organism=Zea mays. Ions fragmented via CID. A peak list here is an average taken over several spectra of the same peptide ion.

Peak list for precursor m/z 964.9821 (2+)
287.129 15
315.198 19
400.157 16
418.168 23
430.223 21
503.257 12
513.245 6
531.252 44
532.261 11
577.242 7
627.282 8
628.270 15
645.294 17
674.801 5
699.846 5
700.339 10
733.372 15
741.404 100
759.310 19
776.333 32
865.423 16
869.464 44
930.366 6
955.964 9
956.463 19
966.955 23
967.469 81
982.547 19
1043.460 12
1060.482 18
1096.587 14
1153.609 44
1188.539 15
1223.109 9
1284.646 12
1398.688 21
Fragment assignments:
| m/z | ion |
|---|---|
| 315.198 | y3 |
| 430.223 | y4 |
| 741.404 | y7 |
| 869.464 | y8 |
| 982.547 | y9 |
| 1096.587 | y10 |
| 1153.609 | y11 |
| 1284.646 | y12 |
| 699.846 | y13²⁺ |
| 865.423 | y16²⁺ |
| 287.129 | b3 |
| 418.168 | b4 |
| 531.252 | b5 |
| 645.294 | b6 |
| 776.333 | b7 |
| 1060.482 | b10 |
| 1188.539 | b11 |
| 400.157 | b4-H2O |
| 513.245 | b5-H2O |
| 627.282 | b6-H2O |
| 628.270 | b6-NH3 |
| 759.310 | b7-NH3 |
| 930.366 | b9-NH3 |
| 1043.460 | b10-NH3 |
| 503.257 | a5 |
| 955.964 | p-H2O²⁺ |
| 956.463 | p-NH3²⁺ |
| 532.261 | b5 iso1 |
Match: AQSMINMGNIQPLTDPAK
Confidence in the match: 98%
Formula: C81H137N23O27S2
Monoisotopic mass: 1927.9496 Da
Explained intensity: 78%
Bond coverage: 12 of 17
Order not fixed by the main ion series: A1-Q2, P12-T14, P16-K18